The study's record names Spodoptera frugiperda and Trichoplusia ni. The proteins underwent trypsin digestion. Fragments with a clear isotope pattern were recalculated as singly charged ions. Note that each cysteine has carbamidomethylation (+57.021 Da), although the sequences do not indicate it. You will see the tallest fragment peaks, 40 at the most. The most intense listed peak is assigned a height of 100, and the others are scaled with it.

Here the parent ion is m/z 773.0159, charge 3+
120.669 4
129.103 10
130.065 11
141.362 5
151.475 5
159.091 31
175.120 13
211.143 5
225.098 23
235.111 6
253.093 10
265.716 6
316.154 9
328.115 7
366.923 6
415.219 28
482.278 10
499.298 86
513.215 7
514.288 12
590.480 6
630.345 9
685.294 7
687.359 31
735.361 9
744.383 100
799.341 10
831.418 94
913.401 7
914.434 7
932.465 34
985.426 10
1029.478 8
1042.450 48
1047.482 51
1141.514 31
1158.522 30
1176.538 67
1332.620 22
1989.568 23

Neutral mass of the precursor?
2316.026 Da [(m/z − 1.00728) × 3].

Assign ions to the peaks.
- 159.09: immonium W
- 175.12: y1
- 211.14: int PL
- 225.10: a2
- 253.09: b2
- 482.28: y4-NH3
- 499.30: y4
- 513.22: b9-NH3^2+
- 630.35: y5
- 685.29: b6
- 687.36: y6
- 744.38: y7
- 799.34: b7
- 831.42: y8
- 914.43: y9-H2O
- 932.47: y9
- 985.43: b8
- 1029.48: y10-H2O
- 1042.45: b9
- 1047.48: y10
- 1141.51: b10
- 1158.52: y11-H2O
- 1176.54: y11
- 1332.62: y13

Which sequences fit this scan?
N(deam)HLTAM(ox)NWGVEDTSGGMPLNR, 95%

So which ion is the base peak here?
For m/z 744.383, the assignment is y7: the last 7 residues (GGMPLNR), charge 1+.

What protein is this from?
Galectin (LOC113507075, A0A7E5WXZ8, Trichoplusia ni), residues 71 to 91.

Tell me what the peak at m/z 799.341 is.
At m/z 799.341: b7, corresponding to the first 7 residues (NHLTAMN), charge 1+.

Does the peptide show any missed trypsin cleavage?
There are none.